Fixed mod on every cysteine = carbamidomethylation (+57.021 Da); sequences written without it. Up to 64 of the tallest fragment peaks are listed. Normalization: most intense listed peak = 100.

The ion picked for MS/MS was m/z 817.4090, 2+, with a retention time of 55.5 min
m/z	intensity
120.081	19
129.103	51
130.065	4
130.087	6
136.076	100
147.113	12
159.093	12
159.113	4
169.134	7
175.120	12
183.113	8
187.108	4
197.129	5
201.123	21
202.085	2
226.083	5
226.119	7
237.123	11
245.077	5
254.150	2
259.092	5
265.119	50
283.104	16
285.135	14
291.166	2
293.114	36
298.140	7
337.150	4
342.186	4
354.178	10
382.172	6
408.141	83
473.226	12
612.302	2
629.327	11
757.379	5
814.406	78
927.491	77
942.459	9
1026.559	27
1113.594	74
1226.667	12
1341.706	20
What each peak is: immonium Y = 136.08 | internal SV-CO = 159.11 | internal PV-CO = 169.13 | internal IS-H2O = 183.11 | internal SV = 187.11 | internal PV = 197.13 | internal IS = 201.12 | internal ED = 245.08 | y2-H2O = 259.09 | a2 = 265.12 | b2 = 293.11 | internal GQR = 342.19 | b3 = 408.14 | y4 = 473.23 | y5-NH3 = 612.30 | y5 = 629.33 | y6 = 757.38 | y7 = 814.41 | y8 = 927.49 | y9 = 1026.56 | y10 = 1113.59 | y11 = 1226.67 | y12 = 1341.71
Sequence: YEDISVLGQRPVEE - near certain
Molecular formula: C71H112N18O26
Monoisotopic mass: 1632.7995 Da
Share of listed intensity explained: 75%
Cleavages seen: 9 of 13
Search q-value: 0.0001
Protein: Cytochrome b-c1 complex subunit 9, mitochondrial (QCR9, Q9LXJ2)
Taxon: Arabidopsis thaliana

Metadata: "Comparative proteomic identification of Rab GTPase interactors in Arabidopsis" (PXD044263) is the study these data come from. The origin of the sample is Arabidopsis thaliana. Digestion enzyme: trypsin. These spectra were measured on Q Exactive.